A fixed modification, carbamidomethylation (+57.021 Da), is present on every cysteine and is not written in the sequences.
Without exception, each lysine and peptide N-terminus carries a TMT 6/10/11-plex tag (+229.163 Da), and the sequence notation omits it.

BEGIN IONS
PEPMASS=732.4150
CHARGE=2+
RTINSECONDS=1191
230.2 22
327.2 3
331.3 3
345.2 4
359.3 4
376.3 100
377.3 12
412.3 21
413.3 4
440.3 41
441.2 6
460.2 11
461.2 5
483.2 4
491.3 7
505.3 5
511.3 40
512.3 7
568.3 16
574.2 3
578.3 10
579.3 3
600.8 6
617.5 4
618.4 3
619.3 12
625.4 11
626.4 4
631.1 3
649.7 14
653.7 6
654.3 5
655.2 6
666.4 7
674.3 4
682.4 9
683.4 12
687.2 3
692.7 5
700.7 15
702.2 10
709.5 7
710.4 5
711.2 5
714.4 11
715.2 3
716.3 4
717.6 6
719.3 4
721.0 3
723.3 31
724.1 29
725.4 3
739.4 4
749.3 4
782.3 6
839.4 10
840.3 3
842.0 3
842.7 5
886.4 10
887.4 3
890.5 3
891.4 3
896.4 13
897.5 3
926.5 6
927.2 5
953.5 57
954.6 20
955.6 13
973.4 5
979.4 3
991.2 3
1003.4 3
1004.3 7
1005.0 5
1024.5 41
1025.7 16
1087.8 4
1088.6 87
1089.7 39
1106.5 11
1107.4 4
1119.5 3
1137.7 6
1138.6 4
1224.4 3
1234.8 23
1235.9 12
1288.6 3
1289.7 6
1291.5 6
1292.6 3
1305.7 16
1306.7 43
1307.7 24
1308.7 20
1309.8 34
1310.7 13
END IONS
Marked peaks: y1 +K = 376.3; y2 +D = 491.3; y3 +S = 578.3; y4 +F = 725.4; y6 +GG = 839.4; y7 +G = 896.4; y8 +G = 953.5; y9 +A = 1024.5; y10 +I = 1137.7; b1 +P = 327.2; b2 +I = 440.3; b3 +A = 511.3; b4 +G = 568.3; b5 +G = 625.4; b6 +G = 682.4; b7 +G = 739.4; b8 +F = 886.4; b9 +S = 973.4; b10 +D = 1088.6; y1-17 = 359.3; a2 = 412.3; parent-18^2+ = 723.3; y1 13C = 377.3; b2 13C = 441.2; b3 13C = 512.3; y3 13C = 579.3; b5 13C = 626.4; y6 13C = 840.3; b8 13C = 887.4; y7 13C = 897.5; y8 13C = 954.6; y9 13C = 1025.7; b10 13C = 1089.7; y10 13C = 1138.6
First choice: PIAGGGGFSDK (confidence 0.99)
Modifications: only the fixed ones | Molecular formula: C60[13C]8H108N14[15N]2O19 | Theoretical neutral mass: 1462.8186 Da | Bonds covered: 10 of 10 | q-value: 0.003 | Protein match: CD99 antigen-like protein 2 (CD99L2, Q8TCZ2) | Taxon: Homo sapiens | Stretches of unproven order: none

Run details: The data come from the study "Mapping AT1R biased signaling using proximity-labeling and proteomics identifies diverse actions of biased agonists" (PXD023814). Organism of origin: Homo sapiens. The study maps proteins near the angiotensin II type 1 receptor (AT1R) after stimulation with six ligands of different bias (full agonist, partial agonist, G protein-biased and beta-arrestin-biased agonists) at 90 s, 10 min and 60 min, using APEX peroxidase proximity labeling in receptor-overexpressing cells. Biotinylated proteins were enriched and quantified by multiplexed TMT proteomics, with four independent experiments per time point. Sample details: material: cells (streptavidin-enriched proximity-labeled proteins); genotype: doxycycline-inducible AT1R-APEX overexpression; extract: biotin-streptavidin enrichment; method: TMT multiplexed labeling, Orbitrap. Digestion: trypsin. The experiment used CID for fragmentation. Fragments were measured at unit resolution, so match them within 0.5 m/z.